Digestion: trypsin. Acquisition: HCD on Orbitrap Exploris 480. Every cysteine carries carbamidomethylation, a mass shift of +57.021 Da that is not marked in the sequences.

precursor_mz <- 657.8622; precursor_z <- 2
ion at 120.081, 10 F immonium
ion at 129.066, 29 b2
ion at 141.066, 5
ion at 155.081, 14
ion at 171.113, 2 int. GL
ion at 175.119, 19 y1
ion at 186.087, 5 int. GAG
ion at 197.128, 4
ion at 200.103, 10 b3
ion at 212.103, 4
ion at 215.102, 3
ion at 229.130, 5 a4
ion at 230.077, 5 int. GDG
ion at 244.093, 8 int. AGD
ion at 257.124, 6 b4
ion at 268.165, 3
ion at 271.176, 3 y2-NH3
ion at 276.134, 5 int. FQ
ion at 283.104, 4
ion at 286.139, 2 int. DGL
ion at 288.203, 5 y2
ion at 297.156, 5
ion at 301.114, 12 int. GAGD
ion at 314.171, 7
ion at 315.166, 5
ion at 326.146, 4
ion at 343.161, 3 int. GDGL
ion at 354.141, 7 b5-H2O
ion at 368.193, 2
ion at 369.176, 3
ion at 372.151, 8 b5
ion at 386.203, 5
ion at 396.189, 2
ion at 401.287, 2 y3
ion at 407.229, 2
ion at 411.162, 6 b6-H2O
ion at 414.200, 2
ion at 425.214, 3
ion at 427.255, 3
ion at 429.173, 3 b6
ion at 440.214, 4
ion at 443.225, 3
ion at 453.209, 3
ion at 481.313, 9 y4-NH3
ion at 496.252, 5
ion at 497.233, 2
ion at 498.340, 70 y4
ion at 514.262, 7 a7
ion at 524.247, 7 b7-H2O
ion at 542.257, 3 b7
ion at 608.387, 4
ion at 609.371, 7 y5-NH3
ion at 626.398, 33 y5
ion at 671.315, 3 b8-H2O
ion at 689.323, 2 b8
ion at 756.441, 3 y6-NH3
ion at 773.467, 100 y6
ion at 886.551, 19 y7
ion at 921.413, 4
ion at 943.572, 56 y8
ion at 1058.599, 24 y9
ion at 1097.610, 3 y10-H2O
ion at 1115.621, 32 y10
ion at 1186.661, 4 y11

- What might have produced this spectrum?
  {"AGAGDGLFQPLLR": "confident, 99%"}